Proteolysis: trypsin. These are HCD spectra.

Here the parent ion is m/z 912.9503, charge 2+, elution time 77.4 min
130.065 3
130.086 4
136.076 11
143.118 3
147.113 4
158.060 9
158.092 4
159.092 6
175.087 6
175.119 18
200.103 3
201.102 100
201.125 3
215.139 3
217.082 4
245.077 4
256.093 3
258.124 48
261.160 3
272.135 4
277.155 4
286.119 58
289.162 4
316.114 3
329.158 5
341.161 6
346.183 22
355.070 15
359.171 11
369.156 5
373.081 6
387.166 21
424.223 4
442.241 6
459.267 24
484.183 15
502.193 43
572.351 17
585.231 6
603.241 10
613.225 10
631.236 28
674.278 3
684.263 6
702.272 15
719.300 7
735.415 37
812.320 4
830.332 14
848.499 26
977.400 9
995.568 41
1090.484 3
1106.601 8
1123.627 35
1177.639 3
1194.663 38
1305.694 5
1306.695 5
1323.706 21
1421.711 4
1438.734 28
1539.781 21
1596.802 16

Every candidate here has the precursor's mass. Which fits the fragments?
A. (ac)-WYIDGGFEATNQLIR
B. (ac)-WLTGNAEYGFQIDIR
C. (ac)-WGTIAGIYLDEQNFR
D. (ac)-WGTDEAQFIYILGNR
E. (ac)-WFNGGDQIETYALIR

It's D: (ac)-WGTDEAQFIYILGNR.

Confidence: almost certain, 99%
Annotation: 201.102 [a1]; 286.119 [b2]; 258.124 [a2]; 502.193 [b4]; 995.568 [y8]; 1194.663 [y10]; 735.415 [y6]; 1123.627 [y9]; 1438.734 [y12]; 631.236 [b5]; 848.499 [y7]; 459.267 [y4]; 346.183 [y3]; 387.166 [b3]; 1539.781 [y13]; 1323.706 [y11]; 175.119 [y1]; 572.351 [y5]; 1596.802 [y14]; 702.272 [b6]; 484.183 [b4-H2O]; 830.332 [b7]; 136.076 [imm(Y)]; 359.171 [a3]; 603.241 [a5]; 613.225 [b5-H2O]; 977.400 [b8]; 1106.601 [y9-NH3]; 159.092 [imm(W)]; 684.263 [b6-H2O]; 442.241 [y4-NH3]; 1306.695 [y11-H2O iso1]; 329.158 [y3-NH3]; 369.156 [b3-H2O]; 1305.694 [y11-H2O]; 277.155 [int IY]; 272.135 [y2-NH3]; 812.320 [b7-H2O]; 217.082 [int TD]; 245.077 [int DE]; 424.223 [int FIY]; 158.092 [y1-NH3]; 289.162 [y2]; 1421.711 [y12-NH3]; 1090.484 [b9]; 674.278 [a6]; 1177.639 [y10-NH3]; 316.114 [int DEA]; 200.103 [int AQ]; 261.160 [int FI]